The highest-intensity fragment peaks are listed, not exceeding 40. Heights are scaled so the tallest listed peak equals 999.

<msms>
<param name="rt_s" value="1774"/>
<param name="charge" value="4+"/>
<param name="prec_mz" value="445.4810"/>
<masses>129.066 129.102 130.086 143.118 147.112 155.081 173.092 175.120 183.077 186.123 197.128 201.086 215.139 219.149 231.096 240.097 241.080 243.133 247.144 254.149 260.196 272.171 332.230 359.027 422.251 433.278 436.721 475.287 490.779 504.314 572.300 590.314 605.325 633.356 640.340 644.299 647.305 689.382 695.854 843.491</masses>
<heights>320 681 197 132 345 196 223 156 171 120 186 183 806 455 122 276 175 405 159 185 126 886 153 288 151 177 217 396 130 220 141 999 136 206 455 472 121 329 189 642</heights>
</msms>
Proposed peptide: LEEQGNQHPIEATGKK (prob. 0.99)
Modified residues: none | Error: -0.6 ppm | Cleavages seen: 9 of 15 | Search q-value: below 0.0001 | Residues the ladder does not order: L1-E2, E3-Q4, G5-Q7, P9-I10, G14-K15
Matched peaks:
129.102  y1-H2O
130.086  y1-NH3
147.112  y1
215.139  a2
243.133  b2
332.230  y3
422.251  y8++
433.278  y4
490.779  y9++
504.314  y5
633.356  y6
640.340  y12++
695.854  y13-NH3++
843.491  y8

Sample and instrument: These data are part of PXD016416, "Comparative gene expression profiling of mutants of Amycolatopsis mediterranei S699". Biological source: Amycolatopsis mediterranei S699. Experimental condition: material: cells. Digestion of the proteins employed trypsin. Mass spectrometer used: Q Exactive.